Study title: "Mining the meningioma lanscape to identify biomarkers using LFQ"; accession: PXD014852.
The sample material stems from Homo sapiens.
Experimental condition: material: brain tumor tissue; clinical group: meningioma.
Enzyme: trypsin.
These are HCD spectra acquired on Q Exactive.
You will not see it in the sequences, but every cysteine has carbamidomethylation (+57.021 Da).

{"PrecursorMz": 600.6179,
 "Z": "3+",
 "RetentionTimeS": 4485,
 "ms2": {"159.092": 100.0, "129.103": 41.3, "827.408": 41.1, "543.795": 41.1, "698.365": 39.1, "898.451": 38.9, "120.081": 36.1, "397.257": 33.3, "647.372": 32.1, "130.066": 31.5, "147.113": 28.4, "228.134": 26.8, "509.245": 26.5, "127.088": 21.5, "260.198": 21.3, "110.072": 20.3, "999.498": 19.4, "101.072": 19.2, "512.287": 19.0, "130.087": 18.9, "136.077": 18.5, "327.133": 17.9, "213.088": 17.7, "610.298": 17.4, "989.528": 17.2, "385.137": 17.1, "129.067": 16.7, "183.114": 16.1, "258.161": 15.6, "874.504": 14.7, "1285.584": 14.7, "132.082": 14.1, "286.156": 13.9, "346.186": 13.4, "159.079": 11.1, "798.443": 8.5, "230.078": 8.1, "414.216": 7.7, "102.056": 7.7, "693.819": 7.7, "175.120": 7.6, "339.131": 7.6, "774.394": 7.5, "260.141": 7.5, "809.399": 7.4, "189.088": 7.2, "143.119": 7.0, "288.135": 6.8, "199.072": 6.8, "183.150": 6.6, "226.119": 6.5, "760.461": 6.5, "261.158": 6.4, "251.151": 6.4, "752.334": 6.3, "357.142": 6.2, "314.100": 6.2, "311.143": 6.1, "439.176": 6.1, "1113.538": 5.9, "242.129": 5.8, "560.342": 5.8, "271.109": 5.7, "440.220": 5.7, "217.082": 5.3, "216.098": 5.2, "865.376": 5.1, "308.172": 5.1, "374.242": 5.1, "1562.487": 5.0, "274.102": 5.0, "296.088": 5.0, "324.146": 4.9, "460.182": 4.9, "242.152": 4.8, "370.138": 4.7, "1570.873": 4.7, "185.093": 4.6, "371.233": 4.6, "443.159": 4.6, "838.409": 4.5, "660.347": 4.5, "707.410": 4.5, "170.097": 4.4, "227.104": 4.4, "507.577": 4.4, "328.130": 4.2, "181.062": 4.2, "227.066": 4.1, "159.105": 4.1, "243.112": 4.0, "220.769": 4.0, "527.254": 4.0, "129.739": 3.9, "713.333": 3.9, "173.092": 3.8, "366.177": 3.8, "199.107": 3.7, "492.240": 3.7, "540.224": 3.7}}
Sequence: GAVWTGDNTAEWDHLK
ID confidence: secure, 99%
Molecular formula: C80H114N22O26
Calculated mass: 1798.8275 Da
Precursor error: +2.4 ppm
Backbone bonds with an ion: 13 of 15
Source protein: Neutral alpha-glucosidase AB (GANAB, Q14697)
Residues: 612-627
Measured neutral mass: 1798.832 Da
Peptide ends: one end was not made by the enzyme
Assigned peaks: 101.072 = a2 | 102.056 = imm(E) | 110.072 = imm(H) | 129.067 = b2 | 129.103 = y1-H2O | 130.087 = y1-NH3 | 147.113 = y1 | 159.092 = imm(W) | 228.134 = b3 | 260.198 = y2 | 274.102 = internal-TGD | 366.177 = internal-DHL | 397.257 = y3 | 414.216 = b4 | 439.176 = internal-WDH | 460.182 = internal-WTGD | 512.287 = y4 | 693.819 = y12++ | 698.365 = y5 | 809.399 = y6-H2O | 827.408 = y6 | 898.451 = y7 | 999.498 = y8 | 1113.538 = y9 | 1285.584 = y11